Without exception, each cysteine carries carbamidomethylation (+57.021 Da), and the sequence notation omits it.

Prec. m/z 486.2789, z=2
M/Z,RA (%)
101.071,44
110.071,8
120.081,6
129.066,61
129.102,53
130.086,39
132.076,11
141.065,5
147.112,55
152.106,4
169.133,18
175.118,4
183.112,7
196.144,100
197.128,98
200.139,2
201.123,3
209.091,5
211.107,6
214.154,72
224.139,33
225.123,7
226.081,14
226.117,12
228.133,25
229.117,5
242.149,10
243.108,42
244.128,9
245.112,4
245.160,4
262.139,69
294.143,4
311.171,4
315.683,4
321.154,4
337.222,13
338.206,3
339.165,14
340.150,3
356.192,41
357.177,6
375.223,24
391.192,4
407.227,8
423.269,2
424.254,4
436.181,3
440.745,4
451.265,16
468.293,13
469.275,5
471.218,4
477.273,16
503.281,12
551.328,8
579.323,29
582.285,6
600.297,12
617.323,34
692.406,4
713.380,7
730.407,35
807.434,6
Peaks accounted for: a1 = 101.071, y1-18 = 129.102, y1-17 = 130.086, y1 = 147.112, int LN-28 = 200.139, int ID-28 = 201.123, a2 = 214.154, b2-18 = 224.139, b2-17 = 225.123, int LN = 228.133, int ID = 229.117, b2 = 242.149, int NQ = 243.108, y2-18 = 244.128, y2-17 = 245.112, y2 = 262.139, b3-18 = 337.222, b3-17 = 338.206, int LNQ = 356.192, int QID = 357.177, y3 = 375.223, b4-18 = 451.265, b4 = 469.275, int NQID = 471.218, prec-18^2+ = 477.273, y4 = 503.281, b5-18 = 579.323, y5-17 = 600.297, y5 = 617.323, b6-18 = 692.406, y6-17 = 713.380, y6 = 730.407, b7-18 = 807.434
Call: QILNQIDK, 99%
Precursor mass error: -1.5 ppm | Matched intensity: 62% | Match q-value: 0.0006 | Protein match: Alpha-2-HS-glycoprotein (Ahsg, P24090) | Residues: 58-65 | Protein's organism: Rattus norvegicus

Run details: Organism of origin: Rattus norvegicus. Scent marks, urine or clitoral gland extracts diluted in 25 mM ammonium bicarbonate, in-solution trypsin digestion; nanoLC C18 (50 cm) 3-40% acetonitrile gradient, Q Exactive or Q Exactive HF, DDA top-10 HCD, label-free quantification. Recorded for this sample: method: nanoLC-MS/MS, data-dependent acquisition, label-free. Digestion protease: trypsin.